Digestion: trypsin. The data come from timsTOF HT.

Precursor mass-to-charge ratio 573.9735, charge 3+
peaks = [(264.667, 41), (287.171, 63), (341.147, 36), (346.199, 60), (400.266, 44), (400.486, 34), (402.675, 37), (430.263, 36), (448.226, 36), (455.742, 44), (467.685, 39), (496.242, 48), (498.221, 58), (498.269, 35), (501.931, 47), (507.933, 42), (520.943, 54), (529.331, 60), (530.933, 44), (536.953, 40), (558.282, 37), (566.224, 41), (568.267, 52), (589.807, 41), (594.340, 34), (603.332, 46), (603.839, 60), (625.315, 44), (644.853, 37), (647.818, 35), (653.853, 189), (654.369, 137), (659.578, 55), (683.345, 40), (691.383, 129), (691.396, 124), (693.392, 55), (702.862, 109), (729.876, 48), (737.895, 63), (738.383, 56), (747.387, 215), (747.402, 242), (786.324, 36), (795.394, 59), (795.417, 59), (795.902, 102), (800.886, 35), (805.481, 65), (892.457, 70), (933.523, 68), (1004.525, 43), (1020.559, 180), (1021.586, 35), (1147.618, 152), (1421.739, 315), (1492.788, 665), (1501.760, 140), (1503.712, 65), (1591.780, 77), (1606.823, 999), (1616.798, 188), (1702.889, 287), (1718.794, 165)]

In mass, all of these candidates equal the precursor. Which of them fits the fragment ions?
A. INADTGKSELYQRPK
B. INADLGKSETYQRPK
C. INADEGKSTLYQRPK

Answer: A, INADTGKSELYQRPK. Ion types: b and y; matched: 11 for A, 8 for B and 8 for C.

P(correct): 0.99
Ions assigned:
1606.82,y14
1492.79,y13
1421.74,y12
653.85,y11^2
1020.56,y8
691.38,y5
702.86,y12-17^2
795.90,y14-17^2 M+1
933.52,y7
287.17,internal TGK
737.90,y13-18^2
346.20,y5^2
603.84,y10^2 M+1
795.39,y14-17^2
498.22,b5-17
738.38,y13-17^2
729.88,b13-18^2
603.33,y10^2
400.27,y3
264.67,y4^2
683.35,b7-17
644.85,y11-18^2
594.34,y10-18^2